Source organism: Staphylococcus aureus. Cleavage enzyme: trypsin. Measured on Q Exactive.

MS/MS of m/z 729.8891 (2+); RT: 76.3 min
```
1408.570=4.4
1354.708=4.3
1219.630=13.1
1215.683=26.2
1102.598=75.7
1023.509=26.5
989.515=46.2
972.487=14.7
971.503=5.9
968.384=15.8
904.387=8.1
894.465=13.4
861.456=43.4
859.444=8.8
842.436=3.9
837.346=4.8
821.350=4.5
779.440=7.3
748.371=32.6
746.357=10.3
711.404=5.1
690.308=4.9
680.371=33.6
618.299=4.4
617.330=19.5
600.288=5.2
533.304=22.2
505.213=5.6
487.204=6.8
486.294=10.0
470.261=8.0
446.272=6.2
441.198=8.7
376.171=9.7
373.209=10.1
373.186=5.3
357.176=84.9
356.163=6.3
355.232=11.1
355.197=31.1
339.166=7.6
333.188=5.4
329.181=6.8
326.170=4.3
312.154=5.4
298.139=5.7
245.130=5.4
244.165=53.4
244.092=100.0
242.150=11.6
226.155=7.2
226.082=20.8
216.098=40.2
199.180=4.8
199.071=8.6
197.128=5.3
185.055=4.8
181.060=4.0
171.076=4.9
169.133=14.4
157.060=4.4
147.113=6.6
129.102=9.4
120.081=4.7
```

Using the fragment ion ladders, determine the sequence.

The precursor appears at m/z 729.8891 with charge 2+; its neutral mass is 1457.764 Da.

y-ion ladder, read starting at the C-terminus, from H2O plus a proton (19.018):
y1 147.113: +128.095 = K
y2 244.165: +97.052 = P
y3 373.209: +129.044 = E
y4 486.294: +113.085 = L/I
y5 617.330: +131.036 = M
y6 748.371: +131.041 = M
y7 861.456: +113.085 = L/I
y8 989.515: +128.059 = Q
y9 1102.598: +113.083 = L/I
y10 1215.683: +113.085 = L/I
The gap from the last y ion to the whole peptide (MH+) is 243.09, which corresponds to a gap that fits D + Q, or E + N, or G + W (order open)

b series | from N-terminus | start H+ (1.007):
b2 244.092: +243.085 = a gap that fits D + Q, or E + N, or G + W (order open)
b3 357.176: +113.084 = L/I
b4 470.261: +113.085 = L/I
b6 711.404: +241.143 = a gap that fits L/I + Q (order open)
b7 842.436: +131.032 = M

What the steps support is (243.085 Da)LLQLMMLEPK; they leave the rest open. I and L are not distinguished.

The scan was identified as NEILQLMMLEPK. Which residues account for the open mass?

- NE: calculated 243.086, observed 243.085
Whole peptide: calculated 1457.762 Da, measured 1457.764.

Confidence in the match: high
Matched peaks: 147.11 = y1, 244.17 = y2, 373.21 = y3, 486.29 = y4, 617.33 = y5, 748.37 = y6, 861.46 = y7, 989.52 = y8, 1102.60 = y9, 1215.68 = y10, 244.09 = b2, 357.18 = b3, 470.26 = b4, 711.40 = b6, 842.44 = b7, 129.10 = y1-H2O, 226.16 = y2-H2O, 355.20 = y3-H2O, 971.50 = y8-H2O, 972.49 = y8-NH3, 226.08 = b2-H2O, 339.17 = b3-H2O, 216.10 = a2, 329.18 = a3, 242.15 = int. LQ, 245.13 = int. LM, 355.23 = int. ILQ, 376.17 = int. LMM, 505.21 = int. MMLE